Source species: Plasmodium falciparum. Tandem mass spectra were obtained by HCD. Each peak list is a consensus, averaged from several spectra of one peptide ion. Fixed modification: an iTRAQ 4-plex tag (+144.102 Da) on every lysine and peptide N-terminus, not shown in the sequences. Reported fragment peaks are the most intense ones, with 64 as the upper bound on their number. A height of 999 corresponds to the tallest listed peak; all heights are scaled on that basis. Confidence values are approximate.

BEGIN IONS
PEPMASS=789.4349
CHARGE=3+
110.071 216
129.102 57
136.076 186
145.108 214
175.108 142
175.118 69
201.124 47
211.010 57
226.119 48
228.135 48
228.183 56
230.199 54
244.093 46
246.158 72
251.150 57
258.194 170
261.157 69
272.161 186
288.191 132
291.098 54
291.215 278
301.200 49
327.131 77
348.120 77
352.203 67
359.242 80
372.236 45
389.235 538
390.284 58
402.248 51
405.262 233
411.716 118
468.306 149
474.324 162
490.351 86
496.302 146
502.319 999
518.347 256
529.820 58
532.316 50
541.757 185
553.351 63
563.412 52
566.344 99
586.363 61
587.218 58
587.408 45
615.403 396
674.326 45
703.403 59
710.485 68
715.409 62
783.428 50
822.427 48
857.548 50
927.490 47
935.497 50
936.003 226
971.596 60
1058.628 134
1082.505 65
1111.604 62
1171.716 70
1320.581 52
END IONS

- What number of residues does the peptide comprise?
  The peptide has 16 residues.

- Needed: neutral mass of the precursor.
  By the relation M = (m/z − 1.00728) × 3, M is 2365.283 Da.

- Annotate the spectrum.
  {"y1": 291.215, "y2": 563.412, "y3": 710.485, "y4": 857.548, "y5": 971.596, "y6": 1058.628, "y6²⁺": 529.820, "y7": 1171.716, "y7²⁺": 586.363, "y13²⁺": 936.003, "b1": 246.158, "b2": 359.242, "b3": 496.302, "b6": 822.427, "b6²⁺": 411.716, "b8": 1082.505, "b8²⁺": 541.757, "y13-NH3²⁺": 927.490, "a3": 468.306, "prec-H2O³⁺": 783.428, "internal PND": 327.131, "internal PNDME": 587.218, "imm(H)": 110.071, "tag ion": 145.108}

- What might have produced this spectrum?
  TLHPNDMEILSNFFKK
ID confidence: 0.99